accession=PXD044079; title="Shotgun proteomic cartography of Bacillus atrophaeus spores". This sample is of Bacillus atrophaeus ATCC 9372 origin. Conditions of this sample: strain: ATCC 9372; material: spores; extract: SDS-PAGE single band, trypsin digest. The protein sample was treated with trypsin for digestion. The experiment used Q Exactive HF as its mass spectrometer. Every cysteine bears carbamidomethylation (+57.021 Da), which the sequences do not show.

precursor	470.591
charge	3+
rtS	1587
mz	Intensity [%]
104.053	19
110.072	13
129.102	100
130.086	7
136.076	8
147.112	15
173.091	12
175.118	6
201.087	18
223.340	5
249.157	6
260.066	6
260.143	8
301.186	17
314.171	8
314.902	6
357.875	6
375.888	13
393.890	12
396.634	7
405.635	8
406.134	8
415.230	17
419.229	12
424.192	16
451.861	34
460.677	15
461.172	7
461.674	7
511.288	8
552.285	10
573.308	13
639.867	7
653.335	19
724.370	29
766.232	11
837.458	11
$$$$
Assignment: MKEAIIATHNPGK
Probability: 99%
PTMs: none
Formula: C61H104N18O18S
Monoisotopic mass: 1408.7497 Da
Source protein: dITP/XTP pyrophosphatase (BATR1942_11945, A0ABM5LZL1)
Measured neutral mass: 1408.751 Da
Residues whose order the peaks leave open: A4-I5, P11-G12
Ion assignments:
| m/z | ion |
|---|---|
| 147.112 | y1 |
| 301.186 | y3 |
| 415.230 | y4 |
| 552.285 | y5 |
| 653.335 | y6 |
| 724.370 | y7 |
| 837.458 | y8 |
| 419.229 | y8^2+ |
| 511.288 | y10^2+ |
| 639.867 | y12^2+ |
| 260.143 | b2 |
| 573.308 | b5 |
| 129.102 | y1-H2O |
| 130.086 | y1-NH3 |
| 314.171 | int EAI |
| 424.192 | int ATHN |
| 104.053 | imm. M |
| 110.072 | imm. H |